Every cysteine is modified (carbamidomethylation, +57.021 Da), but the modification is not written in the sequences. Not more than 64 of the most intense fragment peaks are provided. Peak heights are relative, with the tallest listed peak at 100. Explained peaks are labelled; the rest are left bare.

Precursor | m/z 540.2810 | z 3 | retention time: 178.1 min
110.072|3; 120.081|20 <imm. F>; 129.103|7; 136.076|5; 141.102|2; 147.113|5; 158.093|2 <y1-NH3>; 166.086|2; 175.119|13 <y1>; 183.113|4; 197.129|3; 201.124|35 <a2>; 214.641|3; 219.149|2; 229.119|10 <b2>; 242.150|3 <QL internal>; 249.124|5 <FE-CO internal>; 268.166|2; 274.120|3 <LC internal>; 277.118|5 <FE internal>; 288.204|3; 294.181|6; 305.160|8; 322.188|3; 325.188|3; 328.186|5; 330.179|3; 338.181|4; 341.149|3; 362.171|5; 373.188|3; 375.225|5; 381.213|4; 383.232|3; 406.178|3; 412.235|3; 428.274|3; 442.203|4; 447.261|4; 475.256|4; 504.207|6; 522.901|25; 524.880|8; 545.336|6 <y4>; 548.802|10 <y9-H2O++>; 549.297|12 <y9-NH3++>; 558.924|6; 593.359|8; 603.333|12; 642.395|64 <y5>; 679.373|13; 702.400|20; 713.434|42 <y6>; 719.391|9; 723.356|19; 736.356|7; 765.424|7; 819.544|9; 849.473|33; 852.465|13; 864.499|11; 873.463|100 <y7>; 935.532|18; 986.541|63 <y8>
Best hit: DLFEQLCAPLKER [99%]
Chemical formula: C71H115N19O22S
Share of listed intensity explained: 54%
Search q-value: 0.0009
Source protein: DnaK family domain containing protein (BN1205_012935, A0A125YRM9)
Position in protein: 431-443
Precursor neutral mass: 1617.821 Da
Residues the ladder does not order: D1-L2, F3-Q5, L10-E12

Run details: Species listed for the study: Homo sapiens and Toxoplasma gondii RH. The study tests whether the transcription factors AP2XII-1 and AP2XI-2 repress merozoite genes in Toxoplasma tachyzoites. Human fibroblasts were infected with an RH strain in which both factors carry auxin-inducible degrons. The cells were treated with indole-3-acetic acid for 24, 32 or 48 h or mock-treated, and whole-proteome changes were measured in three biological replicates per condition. Sample conditions: strain: RH AP2XII-1 mAID / AP2XI-2 mAID; material: infected human foreskin fibroblast cells; genotype: AP2XII-1 and AP2XI-2 conditional double knockdown (auxin-inducible degron); treatment: indole-3-acetic acid (AP2 depletion); time: 48 h; medium: DMEM with 10% fetal bovine serum. Proteolysis was carried out with trypsin. The data come from Q Exactive HF.